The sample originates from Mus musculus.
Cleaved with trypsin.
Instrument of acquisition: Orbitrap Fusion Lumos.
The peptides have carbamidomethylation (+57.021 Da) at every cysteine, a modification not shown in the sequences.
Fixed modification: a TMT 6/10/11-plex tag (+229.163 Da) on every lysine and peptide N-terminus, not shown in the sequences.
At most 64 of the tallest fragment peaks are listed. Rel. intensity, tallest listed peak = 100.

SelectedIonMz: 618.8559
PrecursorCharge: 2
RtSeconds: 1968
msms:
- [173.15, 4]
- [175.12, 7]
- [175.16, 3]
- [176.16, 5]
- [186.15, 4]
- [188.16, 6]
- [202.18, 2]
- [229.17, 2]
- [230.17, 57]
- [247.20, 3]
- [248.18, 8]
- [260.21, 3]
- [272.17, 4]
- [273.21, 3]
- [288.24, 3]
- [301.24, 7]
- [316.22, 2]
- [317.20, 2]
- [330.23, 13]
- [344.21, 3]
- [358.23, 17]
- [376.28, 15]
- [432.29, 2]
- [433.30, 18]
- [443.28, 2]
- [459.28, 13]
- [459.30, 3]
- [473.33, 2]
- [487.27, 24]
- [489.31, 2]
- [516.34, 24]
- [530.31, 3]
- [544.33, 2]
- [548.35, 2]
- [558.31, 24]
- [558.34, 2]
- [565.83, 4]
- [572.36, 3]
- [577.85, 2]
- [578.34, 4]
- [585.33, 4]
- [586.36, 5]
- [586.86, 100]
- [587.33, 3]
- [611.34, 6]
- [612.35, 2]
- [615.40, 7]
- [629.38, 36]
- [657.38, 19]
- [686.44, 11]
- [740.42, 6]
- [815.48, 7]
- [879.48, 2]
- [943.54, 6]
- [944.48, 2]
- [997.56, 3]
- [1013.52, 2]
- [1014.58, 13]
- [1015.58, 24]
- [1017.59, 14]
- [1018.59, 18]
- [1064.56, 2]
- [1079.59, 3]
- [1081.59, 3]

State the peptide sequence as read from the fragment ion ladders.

The precursor at m/z 618.8559, charge 2+, has a neutral mass of 1235.697 Da.

The y-ion series, read from the C-terminus, with a start of 19.018 (water plus a proton):
y1 376.28: +357.26 = K(+229.16)
y2 433.30: +57.02 = G
y? 879.48: +446.18 = residues not identified by this step
From the final y ion to the whole peptide (MH+): 357.22 = Q with the terminal +229.16

b ions, from the N-terminus, starting at a proton (1.007):
b1 358.23: +357.22 = Q with the terminal +229.16
b2 487.27: +129.04 = E
b3 558.31: +71.04 = A
b4 657.38: +99.07 = V
Delta mass, final b ion to full peptide (MH+ minus water): 561.31 = residues not identified by this step

Given the precursor mass, the b ion at 657.38 and the y ion at 433.30 break bonds that are 147.03 apart: M(+15.99)

It matches QEAVM[Oxidation]GK, which is 1235.695 Da by calculation.

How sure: almost certain, 99%
Fragment matches:
ion	m/z
whole tag	230.17
a1	330.23
b1	358.23
y1	376.28
y2	433.30
a2	459.28
b2	487.27
y3-CH4SO	516.34
a3	530.31
b3	558.31
p-CH4SO 2+	586.86
y4-CH4SO	615.40
a4	629.38
b4	657.38
y5-CH4SO	686.44
b5-CH4SO	740.42
y6-CH4SO	815.48
y6	879.48